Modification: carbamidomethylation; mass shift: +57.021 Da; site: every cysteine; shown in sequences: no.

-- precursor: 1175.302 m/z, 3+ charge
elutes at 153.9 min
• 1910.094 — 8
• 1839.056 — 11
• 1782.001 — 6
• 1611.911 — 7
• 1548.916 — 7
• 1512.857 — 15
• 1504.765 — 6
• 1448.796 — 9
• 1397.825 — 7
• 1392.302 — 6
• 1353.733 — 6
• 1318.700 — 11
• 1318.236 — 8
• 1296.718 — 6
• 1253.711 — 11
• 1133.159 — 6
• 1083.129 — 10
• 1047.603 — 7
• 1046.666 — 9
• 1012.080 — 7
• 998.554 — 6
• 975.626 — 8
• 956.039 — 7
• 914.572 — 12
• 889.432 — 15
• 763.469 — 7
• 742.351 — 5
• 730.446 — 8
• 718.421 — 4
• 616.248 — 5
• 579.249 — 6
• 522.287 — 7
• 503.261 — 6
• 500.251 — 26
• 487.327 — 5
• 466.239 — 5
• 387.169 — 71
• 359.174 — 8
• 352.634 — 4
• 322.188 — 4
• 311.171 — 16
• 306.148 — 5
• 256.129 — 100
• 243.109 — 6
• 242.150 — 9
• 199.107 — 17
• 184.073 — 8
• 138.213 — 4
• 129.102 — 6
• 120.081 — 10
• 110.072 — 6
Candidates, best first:
  [Formyl]-VAGMLQNFEGNAVAAIAGGLVDAEALVALKDLLNK (90%)
Elemental formula: C156H259N41O49S | Matched intensity: 71% | Cleavages seen: 19 of 34 | From protein: NADH-ubiquinone oxidoreductase 75 kDa subunit, mitochondrial (Ndufs1, Q91VD9) | Organism: Mus musculus | Residues whose order the peaks leave open: V1-A2, G10-V13, G18-L20, A23-V27, A28-L29, K30-D31, L32-K35
Peak labels: 256.13 is b3, 387.17 is b4, 500.25 is b5, 199.11 is b2, 889.43 is b8, 1512.86 is y14, 914.57 is y8, 1253.71 is y26^2, 1839.06 is y18, 120.08 is imm F, 1083.13 is y22^2, 242.15 is LQ internal, 1448.80 is y29^2, 359.17 is a4, 1318.24 is y27^2, 1910.09 is y19, 730.45 is y6, 1047.60 is y21^2, 1611.91 is y15, 1397.83 is y13, 1012.08 is y20^2, 243.11 is QN internal, 129.10 is y1-18, 503.26 is LQNF internal, 742.35 is b7, 487.33 is y4

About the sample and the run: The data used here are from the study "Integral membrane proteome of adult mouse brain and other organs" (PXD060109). Species of origin: Mus musculus. The sample: genotype: wild type; material: heart; extract: integral membrane fraction (carbonate-extracted); time: adult. Proteins were proteolysed with trypsin.